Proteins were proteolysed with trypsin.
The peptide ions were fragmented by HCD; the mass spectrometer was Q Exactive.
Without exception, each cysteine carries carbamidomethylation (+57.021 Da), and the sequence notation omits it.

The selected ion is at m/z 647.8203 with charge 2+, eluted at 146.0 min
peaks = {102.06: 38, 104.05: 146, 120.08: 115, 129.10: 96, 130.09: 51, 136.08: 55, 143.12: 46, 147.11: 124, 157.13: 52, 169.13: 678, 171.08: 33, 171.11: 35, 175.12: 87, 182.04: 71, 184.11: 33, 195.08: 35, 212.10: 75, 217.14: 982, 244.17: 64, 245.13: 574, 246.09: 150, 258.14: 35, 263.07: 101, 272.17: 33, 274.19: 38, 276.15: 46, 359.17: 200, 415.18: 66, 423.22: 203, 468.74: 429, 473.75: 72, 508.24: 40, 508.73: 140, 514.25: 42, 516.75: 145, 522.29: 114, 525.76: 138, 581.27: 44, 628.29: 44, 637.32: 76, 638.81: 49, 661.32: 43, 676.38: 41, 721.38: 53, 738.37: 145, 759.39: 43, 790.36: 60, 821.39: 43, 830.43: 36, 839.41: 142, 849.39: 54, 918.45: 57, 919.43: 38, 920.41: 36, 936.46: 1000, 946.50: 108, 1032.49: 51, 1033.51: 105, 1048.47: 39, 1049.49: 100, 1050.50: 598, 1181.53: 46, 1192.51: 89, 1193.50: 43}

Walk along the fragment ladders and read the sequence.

The precursor has m/z 647.8203 and charge 2+, which gives a neutral mass of 1293.626 Da.

Starting from water plus a proton (19.018), the y series reads from the C-terminus:
y1 147.11: +128.09 = K
y2 276.15: +129.04 = E
y3 423.22: +147.07 = F
y4 522.29: +99.07 = V
y5 637.32: +115.03 = D
y6 738.37: +101.05 = T
y7 839.41: +101.04 = T
y8 936.46: +97.05 = P
y9 1050.50: +114.04 = N
MH+ minus the last y ion: 244.13 = a mass that would fit F + P, or L/I + M

b ions read from the N-terminal end; the starting point is a proton (1.007):
b2 245.13: +244.12 = a mass that would fit F + P, or L/I + M
b3 359.17: +114.04 = N

What the steps support is (244.12 Da)NPTTDVFEK; they leave the rest open.

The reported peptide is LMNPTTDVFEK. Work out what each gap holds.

LM accounts for the 244.12 gap (calc. 244.125).
Total: 1293.627 Da calculated, 1293.626 Da from the precursor.

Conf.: almost certain
Annotated peaks:
* 936.46 = y8
* 217.14 = a2
* 1050.50 = y9
* 245.13 = b2
* 468.74 = y8++
* 423.22 = y3
* 359.17 = b3
* 246.09 = internal-MN
* 104.05 = immonium M
* 516.75 = y9-H2O++
* 738.37 = y6
* 839.41 = y7
* 525.76 = y9++
* 147.11 = y1
* 120.08 = immonium F
* 522.29 = y4
* 129.10 = y1-H2O
* 637.32 = y5
* 212.10 = internal-NP
* 415.18 = internal-PTTD
* 918.45 = y8-H2O
* 130.09 = y1-NH3
* 1032.49 = y9-H2O
* 638.81 = parent-H2O++
* 276.15 = y2
* 821.39 = y7-H2O
* 661.32 = internal-PTTDVF
* 514.25 = internal-PTTDV
* 919.43 = y8-NH3
* 102.06 = immonium E
* 258.14 = y2-H2O
* 184.11 = internal-NP-CO